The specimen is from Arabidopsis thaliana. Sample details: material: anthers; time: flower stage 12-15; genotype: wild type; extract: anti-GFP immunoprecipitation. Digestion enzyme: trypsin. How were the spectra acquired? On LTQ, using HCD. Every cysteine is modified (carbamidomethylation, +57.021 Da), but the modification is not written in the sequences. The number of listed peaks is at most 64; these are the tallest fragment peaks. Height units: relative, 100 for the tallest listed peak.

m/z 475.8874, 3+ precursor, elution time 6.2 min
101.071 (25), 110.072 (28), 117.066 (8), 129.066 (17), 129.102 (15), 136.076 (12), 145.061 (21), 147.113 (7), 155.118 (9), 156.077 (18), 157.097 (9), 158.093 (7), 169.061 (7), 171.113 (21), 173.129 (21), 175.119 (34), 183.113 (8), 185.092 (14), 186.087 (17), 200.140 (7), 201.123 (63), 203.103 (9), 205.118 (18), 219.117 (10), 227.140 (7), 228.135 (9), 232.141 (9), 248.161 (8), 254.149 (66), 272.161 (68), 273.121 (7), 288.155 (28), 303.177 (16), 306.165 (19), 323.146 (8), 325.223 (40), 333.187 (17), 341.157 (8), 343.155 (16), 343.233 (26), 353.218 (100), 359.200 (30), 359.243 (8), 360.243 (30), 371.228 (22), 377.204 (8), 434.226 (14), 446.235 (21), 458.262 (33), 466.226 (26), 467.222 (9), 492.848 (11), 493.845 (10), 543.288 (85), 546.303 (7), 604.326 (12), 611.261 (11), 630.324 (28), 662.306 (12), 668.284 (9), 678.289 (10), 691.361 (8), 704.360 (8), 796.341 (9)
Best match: GQHGSGSGQSPSPSR
Match probability: 99%
Also possible: none
Mods: none | Calculated mass: 1424.6393 Da | Precursor error: +0.8 ppm | Share of listed intensity explained: 26% | Backbone bonds with an ion: 9 of 14 | Source protein: Hornerin (HRNR, Q86YZ3) | Protein's organism: Homo sapiens | Precursor neutral mass: 1424.640 Da | Order not shown by the fragments: G1-Q2, G4-S7, P13-S14
Ion assignments:
* 101.07 = imm(Q)
* 110.07 = imm(H)
* 158.09 = a2
* 169.06 = b2-NH3
* 175.12 = y1
* 186.09 = b2
* 273.12 = int. SGQ
* 323.15 = b3
* 359.20 = y3
* 446.24 = y4
* 543.29 = y5
* 611.26 = b7
* 630.32 = y6
* 668.28 = b8
* 796.34 = b9